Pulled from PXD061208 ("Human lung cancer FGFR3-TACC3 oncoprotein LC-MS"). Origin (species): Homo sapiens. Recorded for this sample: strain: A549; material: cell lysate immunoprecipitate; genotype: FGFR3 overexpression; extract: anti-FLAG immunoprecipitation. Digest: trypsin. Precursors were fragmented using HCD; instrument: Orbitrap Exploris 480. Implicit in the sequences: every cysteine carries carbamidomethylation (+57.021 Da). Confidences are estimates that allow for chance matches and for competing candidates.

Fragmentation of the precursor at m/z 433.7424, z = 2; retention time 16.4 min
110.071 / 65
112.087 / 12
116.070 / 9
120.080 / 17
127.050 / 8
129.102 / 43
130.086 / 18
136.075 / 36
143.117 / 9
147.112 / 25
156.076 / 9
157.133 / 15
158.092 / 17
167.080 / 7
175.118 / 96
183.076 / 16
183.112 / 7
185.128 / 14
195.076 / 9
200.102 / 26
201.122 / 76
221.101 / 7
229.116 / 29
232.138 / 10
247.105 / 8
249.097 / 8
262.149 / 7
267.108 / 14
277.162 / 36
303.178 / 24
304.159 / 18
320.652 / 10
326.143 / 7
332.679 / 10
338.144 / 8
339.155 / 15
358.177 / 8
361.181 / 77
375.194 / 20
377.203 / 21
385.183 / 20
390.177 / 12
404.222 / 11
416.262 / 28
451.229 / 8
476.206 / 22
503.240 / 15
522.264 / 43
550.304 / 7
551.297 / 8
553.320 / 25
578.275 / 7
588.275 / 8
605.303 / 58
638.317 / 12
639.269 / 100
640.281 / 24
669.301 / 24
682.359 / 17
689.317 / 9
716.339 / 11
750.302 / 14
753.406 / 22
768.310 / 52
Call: IAEHIAGR
Confidence: high
Modified residues: none | Molecular formula: C37H63N13O11 | Calculated monoisotopic mass: 865.4770 Da | Explained intensity: 30% | Backbone bonds with an ion: 7 of 7 | Protein's organism: Homo sapiens | Neutral mass: 865.470 Da | Stretches of unproven order: none
Marked peaks: [(175.118, "y1"), (232.138, "y2"), (303.178, "y3"), (416.262, "y4"), (553.320, "y5"), (277.162, "y5^2"), (682.359, "y6"), (753.406, "y7"), (377.203, "y7^2"), (185.128, "b2"), (451.229, "b4"), (158.092, "y1-17"), (332.679, "y6-18^2"), (157.133, "a2"), (338.144, "AEH internal"), (110.071, "Imm-H"), (112.087, "Imm-R-17")]